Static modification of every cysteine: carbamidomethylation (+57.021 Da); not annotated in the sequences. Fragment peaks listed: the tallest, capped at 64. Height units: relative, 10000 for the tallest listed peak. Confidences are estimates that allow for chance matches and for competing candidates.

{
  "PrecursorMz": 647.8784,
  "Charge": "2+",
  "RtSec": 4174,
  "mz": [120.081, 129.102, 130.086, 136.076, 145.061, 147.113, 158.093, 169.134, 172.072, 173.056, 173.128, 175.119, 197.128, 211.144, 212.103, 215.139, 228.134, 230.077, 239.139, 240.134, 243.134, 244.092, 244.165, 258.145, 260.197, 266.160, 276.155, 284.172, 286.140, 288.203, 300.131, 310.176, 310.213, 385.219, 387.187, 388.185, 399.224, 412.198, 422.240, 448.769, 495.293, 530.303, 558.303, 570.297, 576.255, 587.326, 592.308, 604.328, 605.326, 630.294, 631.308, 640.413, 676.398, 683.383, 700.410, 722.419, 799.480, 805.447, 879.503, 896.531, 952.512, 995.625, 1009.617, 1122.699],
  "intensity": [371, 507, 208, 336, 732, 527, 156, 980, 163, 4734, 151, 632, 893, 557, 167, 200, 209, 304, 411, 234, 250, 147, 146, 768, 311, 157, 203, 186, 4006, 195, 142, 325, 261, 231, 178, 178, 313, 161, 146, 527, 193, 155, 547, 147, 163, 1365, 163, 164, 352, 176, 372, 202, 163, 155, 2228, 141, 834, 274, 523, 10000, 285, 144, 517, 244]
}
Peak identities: 175.119 [y1], 288.203 [y2], 530.303 [y4], 587.326 [y5], 700.410 [y6], 799.480 [y7], 896.531 [y8], 448.769 [y8²⁺], 1009.617 [y9], 1122.699 [y10], 173.056 [b1], 286.140 [b2], 399.224 [b3], 158.093 [y1-NH3], 385.219 [y3-NH3], 570.297 [y5-NH3], 683.383 [y6-NH3], 879.503 [y8-NH3], 145.061 [a1], 258.145 [a2], 169.134 [int. PV-CO], 197.128 [int. PV], 211.144 [int. LP], 228.134 [int. NL], 300.131 [int. GQN], 310.213 [int. LPV], 495.293 [int. PVIGQ]
Peptide: [+43.0058]-ELLPVIGQNLR (confident, 99%)
Theoretical neutral mass: 1293.7405 Da; Error: +1.4 ppm; Backbone bonds with an ion: 9 of 10; Organism: Homo sapiens; Observed mass: 1293.742 Da; Order taken from the database: Q8-N9

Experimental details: Species: Homo sapiens. Sample details: clinical group: histologically normal; time: adult; material: CD4+ T cells; extract: basic reversed-phase peptide fractionation; method: basic reversed-phase fractionation, LTQ Orbitrap Elite; fraction: 14. The sample was digested using trypsin. Fragment ions were generated by HCD.